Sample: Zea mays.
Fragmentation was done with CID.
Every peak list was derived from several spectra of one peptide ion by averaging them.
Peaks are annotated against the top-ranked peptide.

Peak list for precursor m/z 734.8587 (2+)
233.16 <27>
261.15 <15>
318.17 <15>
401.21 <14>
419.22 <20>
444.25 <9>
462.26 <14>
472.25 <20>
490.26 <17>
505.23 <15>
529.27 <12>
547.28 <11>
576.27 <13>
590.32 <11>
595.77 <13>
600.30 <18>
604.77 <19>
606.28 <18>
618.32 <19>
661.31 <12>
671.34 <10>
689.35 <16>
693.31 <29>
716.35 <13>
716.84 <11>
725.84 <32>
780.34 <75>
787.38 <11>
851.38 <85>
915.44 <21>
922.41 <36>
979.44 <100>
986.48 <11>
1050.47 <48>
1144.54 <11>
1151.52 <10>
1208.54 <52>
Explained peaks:
y4+	505.23
y5+	606.28
y6+	693.31
y7+	780.34
y8+	851.38
y9+	922.41
y10+	979.44
y11+	1050.47
y12+	1151.52
y12++	576.27
y13+	1208.54
y13++	604.77
y14++	661.31
b2+	261.15
b3+	318.17
b4+	419.22
b5+	490.26
b6+	547.28
b7+	618.32
b8+	689.35
y7-CH4SO+	716.35
y8-CH4SO+	787.38
y10-CH4SO+	915.44
y11-CH4SO+	986.48
y13-CH4SO+	1144.54
y13-H2O++	595.77
b4-H2O+	401.21
b5-H2O+	472.25
b6-H2O+	529.27
b7-H2O+	600.30
b8-H2O+	671.34
a2+	233.16
a5+	462.26
a7+	590.32
parent-H2O++	725.84
Assignment: FIGTAGAASSTM[+15.9949]NPK
Posterior probability: 0.99
PTMs: oxidation on M12
Calculated mass: 1467.7028 Da
Cleavages seen: 11 of 14